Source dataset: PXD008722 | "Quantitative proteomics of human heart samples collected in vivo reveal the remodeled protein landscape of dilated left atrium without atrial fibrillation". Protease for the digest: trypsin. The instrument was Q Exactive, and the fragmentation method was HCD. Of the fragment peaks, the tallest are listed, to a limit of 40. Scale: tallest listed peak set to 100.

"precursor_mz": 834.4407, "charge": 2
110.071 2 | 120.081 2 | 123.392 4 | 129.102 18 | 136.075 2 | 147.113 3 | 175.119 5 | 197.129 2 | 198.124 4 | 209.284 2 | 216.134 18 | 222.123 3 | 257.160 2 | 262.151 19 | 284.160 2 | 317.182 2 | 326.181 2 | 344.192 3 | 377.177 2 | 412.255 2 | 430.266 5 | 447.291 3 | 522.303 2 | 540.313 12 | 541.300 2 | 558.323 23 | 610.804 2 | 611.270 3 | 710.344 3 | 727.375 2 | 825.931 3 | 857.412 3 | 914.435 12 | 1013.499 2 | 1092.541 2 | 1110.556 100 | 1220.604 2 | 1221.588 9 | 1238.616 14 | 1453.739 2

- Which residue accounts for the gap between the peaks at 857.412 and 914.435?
  A residue mass of 57.021, that of glycine (G), matches the observed gap of 57.023.

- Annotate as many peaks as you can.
  175.12 [y1+ +R]; 262.15 [y2+ +S]; 377.18 [y3+ +D]; 710.34 [y6+ +VSF]; 857.41 [y7+ +F]; 914.44 [y8+ +G]; 1013.50 [y9+ +V]; 1110.56 [y10+ +P]; 1238.62 [y11+ +Q]; 1453.74 [y13+ +SK]; 727.38 [y13++]; 430.27 [b4+]; 558.32 [b5+ +Q]; 1092.54 [y10-H2O+]; 1220.60 [y11-H2O+]; 1221.59 [y11-NH3+]; 610.80 [y11-H2O++]; 197.13 [b2-H2O+]; 284.16 [b3-H2O+]; 412.26 [b4-H2O+]; 540.31 [b5-H2O+]; 541.30 [b5-NH3+]; 825.93 [prec-NH3++]; 198.12 [int. SK-H2O]; 216.13 [int. SK]; 257.16 [int. KQ]; 317.18 [int. TSK]; 326.18 [int. SKQ-H2O]; 344.19 [int. SKQ]; 120.08 [F immonium]

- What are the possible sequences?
  LTSKQPVGFVSFDSR (0.99)

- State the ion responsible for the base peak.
  m/z 1110.556 represents y10+, namely the last 10 residues (PVGFVSFDSR), charge 1+.

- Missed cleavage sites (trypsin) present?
  Total missed: 1 (after K4).

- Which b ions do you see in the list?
  b4 and b5.